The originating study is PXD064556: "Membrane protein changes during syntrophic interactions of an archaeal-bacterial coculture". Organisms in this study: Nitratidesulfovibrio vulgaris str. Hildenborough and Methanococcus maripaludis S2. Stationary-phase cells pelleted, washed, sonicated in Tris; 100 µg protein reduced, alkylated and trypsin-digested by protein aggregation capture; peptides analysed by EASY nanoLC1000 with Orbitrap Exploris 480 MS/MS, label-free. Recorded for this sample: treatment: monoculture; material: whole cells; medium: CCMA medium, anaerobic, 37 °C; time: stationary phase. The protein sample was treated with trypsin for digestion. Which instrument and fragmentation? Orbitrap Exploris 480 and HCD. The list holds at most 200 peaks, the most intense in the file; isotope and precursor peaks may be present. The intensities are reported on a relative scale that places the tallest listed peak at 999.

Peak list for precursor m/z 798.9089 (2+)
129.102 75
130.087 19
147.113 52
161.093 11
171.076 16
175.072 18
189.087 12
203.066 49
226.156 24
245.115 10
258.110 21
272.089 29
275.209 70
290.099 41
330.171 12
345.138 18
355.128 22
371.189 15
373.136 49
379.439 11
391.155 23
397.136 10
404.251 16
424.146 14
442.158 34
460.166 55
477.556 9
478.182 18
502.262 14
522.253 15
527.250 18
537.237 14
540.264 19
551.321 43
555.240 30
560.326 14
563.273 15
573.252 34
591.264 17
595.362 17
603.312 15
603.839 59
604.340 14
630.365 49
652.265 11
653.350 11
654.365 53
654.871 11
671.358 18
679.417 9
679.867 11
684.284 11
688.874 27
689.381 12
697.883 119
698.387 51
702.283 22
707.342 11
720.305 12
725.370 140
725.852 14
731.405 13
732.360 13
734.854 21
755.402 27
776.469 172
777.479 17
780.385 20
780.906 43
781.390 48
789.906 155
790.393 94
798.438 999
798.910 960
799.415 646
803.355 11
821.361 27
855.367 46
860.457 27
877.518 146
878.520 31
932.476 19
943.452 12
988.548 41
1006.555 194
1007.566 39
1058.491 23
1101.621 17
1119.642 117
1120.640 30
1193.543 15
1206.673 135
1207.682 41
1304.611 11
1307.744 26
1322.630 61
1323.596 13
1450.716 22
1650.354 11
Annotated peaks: 147.11 -> y1 +K; 275.21 -> y2 +K; 404.25 -> y3 +E; 551.32 -> y4 +F; 679.42 -> y5 +K; 776.47 -> y6 +P; 877.52 -> y7 +T; 1006.56 -> y8 +E; 1119.64 -> y9 +L; 560.33 -> y9^2; 1206.67 -> y10 +S; 603.84 -> y10^2; 654.37 -> y11^2 +T; 697.88 -> y12^2 +S; 755.40 -> y13^2 +D; 203.07 -> b2 +SD; 290.10 -> b3 +S; 478.18 -> b5 +TS; 591.26 -> b6 +L; 720.31 -> b7 +E; 821.36 -> b8 +T; 1322.63 -> b12; 1450.72 -> b13 +K; 725.85 -> b13^2; 129.10 -> y1-18; 130.09 -> y1-17; 988.55 -> y8-18; 1101.62 -> y9-18; 688.87 -> y12-18^2; 272.09 -> b3-18; 373.14 -> b4-18; 460.17 -> b5-18; 573.25 -> b6-18; 1304.61 -> b12-18; 175.07 -> a2; 563.27 -> a6; 789.91 -> parent-18^2; 790.39 -> parent-17^2; 798.91 -> parent^2; 161.09 -> internal-ST-28; 171.08 -> internal-ST-18; 189.09 -> internal-ST; 226.16 -> internal-PK; 630.37 -> internal-PKFEK; 604.34 -> y10^2 M+1; 654.87 -> y11^2 M+1; 689.38 -> y12-18^2 M+1; 698.39 -> y12^2 M+1; 777.48 -> y6 M+1; 799.42 -> parent^2 M+1; 878.52 -> y7 M+1; 1007.57 -> y8 M+1; 1120.64 -> y9 M+1; 1207.68 -> y10 M+1
Proposed sequence: SDSTSLETPKFEKK
Confidence: 0.99
Theoretical neutral mass: 1595.8043 Da
Precursor mass error: -0.6 ppm
Matched intensity: 68%
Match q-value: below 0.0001
Protein match: Glutamyl-tRNA(Gln) amidotransferase subunit A (gatA, Q6LX43)
Location: 212-225
Precursor neutral mass: 1595.803 Da
Order not shown by the fragments: none